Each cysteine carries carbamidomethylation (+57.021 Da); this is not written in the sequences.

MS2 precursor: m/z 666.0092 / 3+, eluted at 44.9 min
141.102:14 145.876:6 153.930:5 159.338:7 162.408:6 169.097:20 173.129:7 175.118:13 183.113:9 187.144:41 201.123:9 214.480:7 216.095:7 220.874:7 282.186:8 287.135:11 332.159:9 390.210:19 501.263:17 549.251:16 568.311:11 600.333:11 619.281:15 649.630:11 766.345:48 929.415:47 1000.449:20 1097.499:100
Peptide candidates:
#1 TITNAVVTVPAYFNDSQR (firm, 99%)
Modified residues: none
Molecular formula: C88H138N24O29
Calculated monoisotopic mass: 1995.0062 Da
Share of listed intensity explained: 86%
Cleavages seen: 9 of 17
Protein's organism: Salmo salar
Precursor neutral mass: 1995.006 Da
Stretches of unproven order: T1-A5, V7-V9, N14-D15, S16-Q17
Peak identities: y9 at 1097.499; y6 at 766.345; y7 at 929.415; a2 at 187.144; y8 at 1000.449; int(PA) at 169.097; y3 at 390.210; b5 at 501.263; y9^2+ at 549.251; y5 at 619.281; int(PA-28) at 141.102; y1 at 175.118; b6 at 600.333; int(TNA) at 287.135; int(PAY) at 332.159; int(VT) at 201.123; int(VT-18) at 183.113; int(VT-28) at 173.129; int(TN) at 216.095

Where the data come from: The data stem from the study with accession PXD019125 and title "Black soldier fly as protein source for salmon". The sample was prepared from Salmo salar. Digestion: trypsin. Fragmentation: HCD; instrument: Q Exactive.